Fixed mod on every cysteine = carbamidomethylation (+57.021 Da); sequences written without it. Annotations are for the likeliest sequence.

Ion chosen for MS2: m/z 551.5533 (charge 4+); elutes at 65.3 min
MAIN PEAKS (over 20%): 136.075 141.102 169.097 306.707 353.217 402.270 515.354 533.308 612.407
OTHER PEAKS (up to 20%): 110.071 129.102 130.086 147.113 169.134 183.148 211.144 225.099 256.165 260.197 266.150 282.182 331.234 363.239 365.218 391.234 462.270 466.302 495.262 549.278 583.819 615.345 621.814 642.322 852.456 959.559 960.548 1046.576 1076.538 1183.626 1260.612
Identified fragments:
  110.071 imm H
  129.102 y1-H2O
  130.086 y1-NH3
  136.075 imm Y
  141.102 a2
  147.113 y1
  169.097 b2
  183.148 internal-PI-CO
  211.144 internal-PI
  225.099 internal-HS
  256.165 internal-LAA
  260.197 y2
  266.150 b3
  282.182 internal-PLA
  306.707 y6++
  331.234 y3
  353.217 internal-PLAA
  365.218 internal-PPVA
  391.234 internal-PPPV
  402.270 y4
  462.270 b5
  466.302 internal-PLAAL
  515.354 y5
  533.308 b6
  612.407 y6
  642.322 internal-PPVAYN
  959.559 y9
Candidate peptides:
  APPPVAYNPIHSPSYPLAALK: 99%
Calculated mass: 2202.1837 Da; Protein match: Synaptopodin-2 (SYNPO2, Q9UMS6); Protein positions: 919-939; Taxon: Homo sapiens; Precursor neutral mass: 2202.184 Da; Order not shown by the fragments: A1-P2, P4-V5, Y7-S12, P13-Y15

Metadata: Source species: Homo sapiens. The peptides result from digestion with trypsin. Which fragmentation method? HCD.